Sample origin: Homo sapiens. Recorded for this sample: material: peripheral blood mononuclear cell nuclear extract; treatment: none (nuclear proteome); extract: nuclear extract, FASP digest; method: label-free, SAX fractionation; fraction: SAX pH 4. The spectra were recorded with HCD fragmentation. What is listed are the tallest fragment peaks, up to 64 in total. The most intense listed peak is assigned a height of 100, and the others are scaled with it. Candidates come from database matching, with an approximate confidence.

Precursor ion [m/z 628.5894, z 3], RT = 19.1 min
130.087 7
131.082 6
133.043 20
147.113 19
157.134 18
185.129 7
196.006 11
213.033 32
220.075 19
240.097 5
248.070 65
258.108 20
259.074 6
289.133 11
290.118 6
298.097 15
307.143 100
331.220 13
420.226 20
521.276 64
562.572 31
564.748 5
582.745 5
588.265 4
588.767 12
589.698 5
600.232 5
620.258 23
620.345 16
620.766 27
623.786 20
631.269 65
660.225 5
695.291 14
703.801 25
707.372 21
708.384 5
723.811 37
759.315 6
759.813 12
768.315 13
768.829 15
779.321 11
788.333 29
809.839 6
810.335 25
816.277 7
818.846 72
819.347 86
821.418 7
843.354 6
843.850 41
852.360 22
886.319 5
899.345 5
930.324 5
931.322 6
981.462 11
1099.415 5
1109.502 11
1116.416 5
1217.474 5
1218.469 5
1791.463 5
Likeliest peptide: SC(+57.02)TEC(+57.02)HC(+57.02)QNSVTIC(+57.02)K
Confidence: 0.99
PTMs: carbamidomethylation on C2, carbamidomethylation on C5, carbamidomethylation on C7 and carbamidomethylation on C14
Error: +1.8 ppm
Taxon: Homo sapiens
Observed mass: 1882.746 Da
Matched peaks: 147.113 [y1], 307.143 [y2], 420.226 [y3], 521.276 [y4], 620.345 [y5], 707.372 [y6], 821.418 [y7], 1109.502 [y9], 623.786 [y10++], 703.801 [y11++], 768.315 [y12++], 818.846 [y13++], 248.070 [b2], 130.087 [y1-NH3], 289.133 [y2-H2O], 290.118 [y2-NH3], 695.291 [y11-NH3++], 759.315 [y12-H2O++], 759.813 [y12-NH3++], 809.839 [y13-H2O++], 810.335 [y13-NH3++], 220.075 [a2], 298.097 [int(C(+57.02)H)], 133.043 [imm C(cam)], 819.347 [y13++ iso1]